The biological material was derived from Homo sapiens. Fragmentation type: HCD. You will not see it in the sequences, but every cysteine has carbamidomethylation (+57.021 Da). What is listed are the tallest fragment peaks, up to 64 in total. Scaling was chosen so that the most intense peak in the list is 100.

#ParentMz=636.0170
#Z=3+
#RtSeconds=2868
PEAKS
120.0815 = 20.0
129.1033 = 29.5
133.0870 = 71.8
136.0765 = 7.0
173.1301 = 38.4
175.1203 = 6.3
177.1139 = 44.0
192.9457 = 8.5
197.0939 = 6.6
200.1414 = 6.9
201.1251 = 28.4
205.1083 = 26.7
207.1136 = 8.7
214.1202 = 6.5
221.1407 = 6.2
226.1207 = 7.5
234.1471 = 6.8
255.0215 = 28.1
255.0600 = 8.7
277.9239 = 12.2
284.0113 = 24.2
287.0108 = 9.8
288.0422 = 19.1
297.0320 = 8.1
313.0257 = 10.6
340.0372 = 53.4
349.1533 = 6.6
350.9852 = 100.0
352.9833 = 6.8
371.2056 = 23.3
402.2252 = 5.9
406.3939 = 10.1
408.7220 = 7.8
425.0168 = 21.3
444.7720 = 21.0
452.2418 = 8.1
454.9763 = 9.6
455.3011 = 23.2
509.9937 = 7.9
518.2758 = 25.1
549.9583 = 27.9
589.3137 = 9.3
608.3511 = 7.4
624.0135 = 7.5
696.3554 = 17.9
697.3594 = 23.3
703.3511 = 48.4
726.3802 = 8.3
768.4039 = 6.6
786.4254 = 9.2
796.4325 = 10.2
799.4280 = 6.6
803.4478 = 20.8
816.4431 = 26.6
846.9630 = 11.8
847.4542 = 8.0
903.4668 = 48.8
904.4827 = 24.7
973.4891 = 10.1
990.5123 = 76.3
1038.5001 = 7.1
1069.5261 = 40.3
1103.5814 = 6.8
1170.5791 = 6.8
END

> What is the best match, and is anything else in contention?
VNKIFSNISSINAFHSK
Confidence in the match: secure
Other contenders: none close

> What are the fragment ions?
120.0815 immonium F | 129.1033 y1-H2O | 197.0939 b2-NH3 | 214.1202 b2 | 234.1471 y2 | 349.1533 int(FSN) | 371.2056 y3 | 402.2252 b7++ | 408.7220 y7++ | 452.2418 y8++ | 455.3011 b4 | 518.2758 y4 | 589.3137 y5 | 703.3511 y6 | 726.3802 y13++ | 786.4254 b7-NH3 | 803.4478 b7 | 816.4431 y7 | 846.9630 y15++ | 903.4668 y8 | 973.4891 y9-NH3 | 990.5123 y9 | 1103.5814 y10

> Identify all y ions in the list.
y2, y3, y4, y5, y6, y7, y8, y9, y10, y13 and y15.